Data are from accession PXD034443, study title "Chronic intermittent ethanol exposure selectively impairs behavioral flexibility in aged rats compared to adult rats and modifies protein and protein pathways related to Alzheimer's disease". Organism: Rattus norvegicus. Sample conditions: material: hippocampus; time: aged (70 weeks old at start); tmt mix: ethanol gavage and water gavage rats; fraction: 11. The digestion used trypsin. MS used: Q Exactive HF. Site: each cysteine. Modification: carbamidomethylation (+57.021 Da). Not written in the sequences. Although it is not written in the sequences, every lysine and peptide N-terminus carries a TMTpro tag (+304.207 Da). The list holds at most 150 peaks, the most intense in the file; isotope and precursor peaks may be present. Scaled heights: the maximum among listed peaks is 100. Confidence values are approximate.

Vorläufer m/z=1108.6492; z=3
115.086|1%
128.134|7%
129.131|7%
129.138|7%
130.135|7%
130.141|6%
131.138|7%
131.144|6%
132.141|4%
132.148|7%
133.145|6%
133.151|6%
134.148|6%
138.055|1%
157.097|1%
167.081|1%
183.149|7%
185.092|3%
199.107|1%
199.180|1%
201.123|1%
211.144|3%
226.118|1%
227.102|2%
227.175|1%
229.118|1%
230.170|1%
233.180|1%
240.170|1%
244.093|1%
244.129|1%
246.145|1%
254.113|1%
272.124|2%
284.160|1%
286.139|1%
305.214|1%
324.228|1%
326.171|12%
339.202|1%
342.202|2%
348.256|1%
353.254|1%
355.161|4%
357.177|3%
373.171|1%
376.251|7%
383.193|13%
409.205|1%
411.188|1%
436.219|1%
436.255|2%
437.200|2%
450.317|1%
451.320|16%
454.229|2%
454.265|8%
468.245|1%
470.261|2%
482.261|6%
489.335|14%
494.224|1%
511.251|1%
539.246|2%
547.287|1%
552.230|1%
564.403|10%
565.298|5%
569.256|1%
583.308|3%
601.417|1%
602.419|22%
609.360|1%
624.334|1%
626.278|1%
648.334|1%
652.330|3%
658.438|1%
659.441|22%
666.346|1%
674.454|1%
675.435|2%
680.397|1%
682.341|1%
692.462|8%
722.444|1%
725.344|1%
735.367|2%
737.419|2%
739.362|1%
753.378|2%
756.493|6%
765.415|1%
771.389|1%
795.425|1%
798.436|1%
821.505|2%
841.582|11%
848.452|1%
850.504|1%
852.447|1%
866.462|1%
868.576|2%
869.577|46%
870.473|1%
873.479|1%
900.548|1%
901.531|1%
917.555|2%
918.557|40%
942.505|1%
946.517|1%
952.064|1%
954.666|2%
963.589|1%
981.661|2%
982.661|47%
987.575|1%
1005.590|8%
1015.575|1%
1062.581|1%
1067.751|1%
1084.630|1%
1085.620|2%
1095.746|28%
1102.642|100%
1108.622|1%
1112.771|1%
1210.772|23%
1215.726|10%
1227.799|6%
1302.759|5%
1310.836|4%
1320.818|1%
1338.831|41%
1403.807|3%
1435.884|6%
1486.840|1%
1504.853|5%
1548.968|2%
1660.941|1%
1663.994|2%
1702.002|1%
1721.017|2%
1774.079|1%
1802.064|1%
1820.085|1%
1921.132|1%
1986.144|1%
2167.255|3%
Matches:
#1 AILGPILLDQPLDGVTTSLPSPEQLK - 0.99
Modified residues: only the fixed ones; Molecular formula: C139[13C]14H257N31[15N]4O45; Precursor error: +0.3 ppm; Share of listed intensity explained: 89%; Organism: Rattus norvegicus; Neutral mass: 3322.926 Da; Order not shown by the fragments: none
Annotated peaks:
128.134,reporter
129.131,reporter
129.138,reporter
130.135,reporter
130.141,reporter
131.138,reporter
131.144,reporter
132.141,reporter
132.148,reporter
133.145,reporter
133.151,reporter
134.148,reporter
157.097,int. GV
167.081,int. PS-H2O
183.149,int. PI-CO
185.092,int. PS
199.107,int. PE-CO
199.180,int. IL-CO
201.123,int. VT
211.144,int. PI
226.118,int. QP
227.102,int. PE
227.175,int. IL
229.118,int. LD
244.093,int. DQ
272.124,int. DGV
286.139,int. LDG
305.214,tag ion
324.228,int. PIL
326.171,int. PLD
339.202,int. QPL
342.202,int. LLD
348.256,a1
355.161,int. PEQ
357.177,int. LDQ
373.171,int. DGVT
376.251,b1
383.193,int. PLDG
411.188,int. PSPE
451.320,y1
454.229,int. LDQP
468.245,int. PEQL
470.261,int. LLDQ
482.261,int. PLDGV
489.335,b2
539.246,int. PSPEQ
564.403,y2
583.308,int. PLDGVT
602.419,b3
652.330,int. PSPEQL
659.441,b4
674.454,y3-H2O
675.435,y3-NH3
680.397,int. PILLDQ
692.462,y3
756.493,b5
821.505,y4
841.582,a6
869.577,b6
900.548,y5-H2O
901.531,y5-NH3
918.557,y5
954.666,a7
982.661,b7
987.575,y6-H2O
1005.590,y6
1067.751,a8
1084.630,y7-H2O
1085.620,y7-NH3
1095.746,b8
1102.642,y7
1210.772,b9
1215.726,y8
1302.759,y9
1310.836,a10
1320.818,b10-H2O
1338.831,b10
1403.807,y10
1435.884,b11
1486.840,y11-H2O
1504.853,y11
1548.968,b12
1660.941,y13
1663.994,b13
1721.017,b14
1802.064,b15-H2O
1820.085,b15
1921.132,b16